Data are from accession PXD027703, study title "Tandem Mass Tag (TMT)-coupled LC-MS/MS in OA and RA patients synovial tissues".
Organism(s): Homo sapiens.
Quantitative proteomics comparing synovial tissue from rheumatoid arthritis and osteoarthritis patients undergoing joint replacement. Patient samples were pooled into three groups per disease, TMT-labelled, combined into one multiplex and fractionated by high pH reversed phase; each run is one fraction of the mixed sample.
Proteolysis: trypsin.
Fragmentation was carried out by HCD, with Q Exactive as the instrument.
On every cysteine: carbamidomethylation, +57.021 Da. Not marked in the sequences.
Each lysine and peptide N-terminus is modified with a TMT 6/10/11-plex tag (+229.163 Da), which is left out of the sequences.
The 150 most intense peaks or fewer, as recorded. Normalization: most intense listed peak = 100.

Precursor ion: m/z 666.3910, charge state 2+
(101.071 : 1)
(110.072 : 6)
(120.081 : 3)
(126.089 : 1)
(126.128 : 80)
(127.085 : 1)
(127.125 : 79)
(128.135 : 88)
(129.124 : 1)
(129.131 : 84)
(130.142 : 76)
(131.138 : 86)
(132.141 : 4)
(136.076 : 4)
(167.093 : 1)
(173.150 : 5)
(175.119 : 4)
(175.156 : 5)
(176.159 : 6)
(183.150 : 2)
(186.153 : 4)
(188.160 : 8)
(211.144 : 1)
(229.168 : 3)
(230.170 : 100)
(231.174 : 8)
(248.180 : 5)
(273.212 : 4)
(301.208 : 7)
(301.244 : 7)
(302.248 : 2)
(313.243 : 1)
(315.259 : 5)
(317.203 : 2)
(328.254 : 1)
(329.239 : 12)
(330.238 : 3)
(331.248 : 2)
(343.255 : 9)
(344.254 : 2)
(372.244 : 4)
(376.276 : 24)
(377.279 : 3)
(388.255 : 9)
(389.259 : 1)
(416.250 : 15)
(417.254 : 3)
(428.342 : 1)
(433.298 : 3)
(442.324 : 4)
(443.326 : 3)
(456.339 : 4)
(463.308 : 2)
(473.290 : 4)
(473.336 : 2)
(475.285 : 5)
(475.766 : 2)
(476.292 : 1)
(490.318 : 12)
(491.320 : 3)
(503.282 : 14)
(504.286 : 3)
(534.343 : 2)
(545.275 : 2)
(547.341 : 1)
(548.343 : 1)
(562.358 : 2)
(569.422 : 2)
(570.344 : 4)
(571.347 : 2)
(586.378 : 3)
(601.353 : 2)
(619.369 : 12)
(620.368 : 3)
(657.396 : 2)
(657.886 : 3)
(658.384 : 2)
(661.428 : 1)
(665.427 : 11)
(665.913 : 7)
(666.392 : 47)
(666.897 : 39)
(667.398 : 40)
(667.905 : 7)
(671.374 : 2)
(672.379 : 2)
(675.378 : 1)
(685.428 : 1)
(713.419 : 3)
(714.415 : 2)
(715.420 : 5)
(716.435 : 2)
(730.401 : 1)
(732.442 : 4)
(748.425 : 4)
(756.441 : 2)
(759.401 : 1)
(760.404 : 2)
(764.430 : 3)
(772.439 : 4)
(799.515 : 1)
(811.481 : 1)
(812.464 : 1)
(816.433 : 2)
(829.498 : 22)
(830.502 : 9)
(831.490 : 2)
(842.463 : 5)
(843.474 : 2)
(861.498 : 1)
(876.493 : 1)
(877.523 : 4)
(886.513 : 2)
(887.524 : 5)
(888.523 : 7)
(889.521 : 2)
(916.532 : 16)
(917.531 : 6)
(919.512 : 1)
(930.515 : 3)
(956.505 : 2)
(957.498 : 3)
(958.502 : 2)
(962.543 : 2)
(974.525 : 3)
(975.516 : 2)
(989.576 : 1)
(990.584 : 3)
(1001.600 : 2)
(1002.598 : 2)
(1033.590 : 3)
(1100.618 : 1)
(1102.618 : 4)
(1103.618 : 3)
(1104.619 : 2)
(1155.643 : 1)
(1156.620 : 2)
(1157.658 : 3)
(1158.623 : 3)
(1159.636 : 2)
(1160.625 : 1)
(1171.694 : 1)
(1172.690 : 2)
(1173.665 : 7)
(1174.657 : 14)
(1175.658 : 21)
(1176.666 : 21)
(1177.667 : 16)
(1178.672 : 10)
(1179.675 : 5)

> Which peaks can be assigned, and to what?
ion	m/z
y1 +K	376.276
y2 +N	490.318
y4 +LE	732.442
y5 +P	829.498
y6 +S	916.532
b1 +W	416.250
b2 +S	503.282
b4 +PL	713.419
b5 +E	842.463
b6 +N	956.505
y2-NH3	473.290
y3-H2O	601.353
y4-NH3	715.420
y5-H2O	811.481
y5-NH3	812.464
a1	388.255
a2	475.285
a4	685.428
precursor^2	666.392
whole tag	230.170
reporter ion	126.128
reporter ion	127.125
reporter ion	128.135
reporter ion	129.131
reporter ion	130.142
reporter ion	131.138
reporter ion+i	132.141
whole tag+i	231.174
y1+i	377.279
a1+i	389.259
b1+i	417.254
a2+i	476.292
y2+i	491.320
b2+i	504.286
precursor^2+i	666.897
precursor^2+2i	667.398
precursor^2+3i	667.905
y5+i	830.502
b5+i	843.474
y6+i	917.531

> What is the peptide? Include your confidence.
- WSPLENK (secure)

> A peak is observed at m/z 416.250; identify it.
Ion: b1. m/z: 416.250. Corresponds to the first residue (W), charge 1+.

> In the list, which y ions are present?
y1, y2, y4, y5 and y6.